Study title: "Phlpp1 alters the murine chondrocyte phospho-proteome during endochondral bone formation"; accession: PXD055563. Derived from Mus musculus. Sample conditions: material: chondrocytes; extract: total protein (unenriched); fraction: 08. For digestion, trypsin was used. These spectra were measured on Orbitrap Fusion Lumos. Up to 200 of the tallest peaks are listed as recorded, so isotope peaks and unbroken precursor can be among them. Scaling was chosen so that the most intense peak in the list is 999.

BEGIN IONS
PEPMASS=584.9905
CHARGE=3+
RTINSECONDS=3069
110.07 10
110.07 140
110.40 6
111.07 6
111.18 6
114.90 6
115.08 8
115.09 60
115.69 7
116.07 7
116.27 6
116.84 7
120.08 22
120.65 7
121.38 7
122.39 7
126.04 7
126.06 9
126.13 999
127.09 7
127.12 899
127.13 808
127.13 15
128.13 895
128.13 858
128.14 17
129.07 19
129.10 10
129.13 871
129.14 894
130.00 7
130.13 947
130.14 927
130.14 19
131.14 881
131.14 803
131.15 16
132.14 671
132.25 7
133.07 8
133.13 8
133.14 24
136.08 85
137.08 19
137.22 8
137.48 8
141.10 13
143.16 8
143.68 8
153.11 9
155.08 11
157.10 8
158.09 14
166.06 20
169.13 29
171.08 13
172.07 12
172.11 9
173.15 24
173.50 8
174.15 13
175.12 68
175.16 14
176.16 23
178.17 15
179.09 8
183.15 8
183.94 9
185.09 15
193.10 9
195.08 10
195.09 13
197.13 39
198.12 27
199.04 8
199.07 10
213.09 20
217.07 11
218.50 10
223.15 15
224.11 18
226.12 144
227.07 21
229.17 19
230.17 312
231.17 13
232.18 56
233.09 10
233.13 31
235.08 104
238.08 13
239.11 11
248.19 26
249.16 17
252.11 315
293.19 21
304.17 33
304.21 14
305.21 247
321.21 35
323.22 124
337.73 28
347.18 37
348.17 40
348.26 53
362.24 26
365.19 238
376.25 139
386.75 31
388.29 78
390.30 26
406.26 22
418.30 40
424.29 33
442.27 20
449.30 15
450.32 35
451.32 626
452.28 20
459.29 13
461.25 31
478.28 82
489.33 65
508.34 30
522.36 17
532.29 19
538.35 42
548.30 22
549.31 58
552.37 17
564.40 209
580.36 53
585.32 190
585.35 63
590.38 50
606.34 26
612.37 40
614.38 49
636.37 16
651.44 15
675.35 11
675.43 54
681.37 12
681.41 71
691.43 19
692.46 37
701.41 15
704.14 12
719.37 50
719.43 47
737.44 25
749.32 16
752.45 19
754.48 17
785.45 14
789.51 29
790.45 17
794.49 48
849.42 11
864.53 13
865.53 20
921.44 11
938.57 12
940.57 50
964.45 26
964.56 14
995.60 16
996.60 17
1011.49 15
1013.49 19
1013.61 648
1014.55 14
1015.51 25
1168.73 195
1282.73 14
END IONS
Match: NHILAGNEDPQLK[TMTpro] [very high]
Mods: a TMTpro tag on K13 | Formula: C70[13C]7H126N20[15N]2O24 | Explained intensity: 74%
Peak annotations: {"110.07": "H immonium", "111.07": "H immonium M+1", "126.13": "tag reporter", "127.12": "tag reporter", "127.13": "tag reporter", "127.13": "tag reporter", "128.13": "tag reporter", "128.13": "tag reporter", "128.14": "tag reporter", "129.13": "tag reporter", "129.14": "tag reporter", "130.13": "tag reporter", "130.14": "tag reporter", "130.14": "tag reporter", "131.14": "tag reporter", "131.14": "tag reporter", "131.15": "tag reporter", "132.14": "tag reporter", "133.14": "tag reporter", "224.11": "a2", "235.08": "b2-NH3", "252.11": "b2", "305.21": "tag ion", "347.18": "b3-H2O", "348.17": "b3-NH3", "365.19": "b3", "386.75": "y4-NH3^2", "451.32": "y1", "461.25": "b4-NH3", "478.28": "b4", "532.29": "b5-NH3", "549.31": "b5", "564.40": "y2", "606.34": "b6", "675.43": "y3-NH3", "692.46": "y3", "789.51": "y4", "849.42": "b8", "964.45": "b9"}